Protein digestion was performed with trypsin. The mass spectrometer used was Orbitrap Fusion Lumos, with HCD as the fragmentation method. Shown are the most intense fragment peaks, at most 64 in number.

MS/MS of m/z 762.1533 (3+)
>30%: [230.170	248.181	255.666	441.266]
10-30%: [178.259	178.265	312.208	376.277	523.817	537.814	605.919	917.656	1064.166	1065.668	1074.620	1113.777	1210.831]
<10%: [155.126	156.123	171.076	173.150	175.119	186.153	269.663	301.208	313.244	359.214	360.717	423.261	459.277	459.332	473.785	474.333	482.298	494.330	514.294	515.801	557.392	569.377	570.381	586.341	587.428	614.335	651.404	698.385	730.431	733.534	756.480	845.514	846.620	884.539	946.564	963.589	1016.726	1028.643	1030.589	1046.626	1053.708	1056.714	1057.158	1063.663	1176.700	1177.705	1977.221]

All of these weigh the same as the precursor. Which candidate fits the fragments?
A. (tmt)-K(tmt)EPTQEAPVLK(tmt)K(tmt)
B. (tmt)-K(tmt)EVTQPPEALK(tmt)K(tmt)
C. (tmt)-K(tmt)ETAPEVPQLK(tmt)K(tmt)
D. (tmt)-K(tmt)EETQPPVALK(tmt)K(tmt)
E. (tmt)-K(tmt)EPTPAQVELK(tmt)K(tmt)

D ((tmt)-K(tmt)EETQPPVALK(tmt)K(tmt)).

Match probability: 0.99
Peak identities: 230.17 (tag ion), 605.92 (y7++), 376.28 (y1+), 537.81 (b5++), 1210.83 (y7+), 1074.62 (b5+), 1113.78 (y6+), 917.66 (y4+), 1046.63 (a5+), 733.53 (y2+), 586.34 (b6++), 946.56 (b4+), 587.43 (b1+), 845.51 (b3+), 846.62 (y3+), 473.79 (b4++), 756.48 (parent-NH3+++), 557.39 (y6++), 459.33 (y4++), 1016.73 (y5+), 423.26 (b3++)